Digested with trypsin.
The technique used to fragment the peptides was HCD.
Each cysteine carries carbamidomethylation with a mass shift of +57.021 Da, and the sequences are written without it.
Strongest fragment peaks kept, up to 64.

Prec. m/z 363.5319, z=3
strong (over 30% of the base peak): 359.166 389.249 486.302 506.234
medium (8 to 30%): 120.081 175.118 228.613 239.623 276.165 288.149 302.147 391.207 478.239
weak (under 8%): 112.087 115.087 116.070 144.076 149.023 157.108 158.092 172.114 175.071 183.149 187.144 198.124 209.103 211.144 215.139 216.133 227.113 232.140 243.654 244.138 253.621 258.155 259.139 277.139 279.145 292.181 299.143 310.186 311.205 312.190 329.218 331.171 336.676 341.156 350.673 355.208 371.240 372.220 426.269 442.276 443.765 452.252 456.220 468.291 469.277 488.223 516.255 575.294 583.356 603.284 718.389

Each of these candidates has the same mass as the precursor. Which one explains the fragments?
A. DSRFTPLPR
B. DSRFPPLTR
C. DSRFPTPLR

Final answer: B, DSRFPPLTR. Matching b and y ions: 7 for A, 14 for B and 11 for C.

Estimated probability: 0.99
Fragment annotation: 112.087 (imm(R-NH3)), 120.081 (imm(F)), 157.108 (y1-H2O), 158.092 (y1-NH3), 175.071 (a2), 175.118 (y1), 183.149 (int. PL-CO), 187.144 (int. LT-CO), 211.144 (int. PL), 215.139 (int. LT), 243.654 (y4++), 244.138 (int. SR), 253.621 (b4++), 258.155 (y2-H2O), 259.139 (y2-NH3), 276.165 (y2), 292.181 (y5++), 302.147 (b5++), 312.190 (int. PLT), 331.171 (a3), 341.156 (b3-H2O), 350.673 (b6++), 359.166 (b3), 371.240 (y3-H2O), 372.220 (y3-NH3), 389.249 (y3), 391.207 (int. SRF), 443.765 (y7++), 468.291 (y4-H2O), 469.277 (y4-NH3), 478.239 (a4), 486.302 (y4), 488.223 (b4-H2O), 506.234 (b4), 575.294 (a5), 583.356 (y5), 603.284 (b5)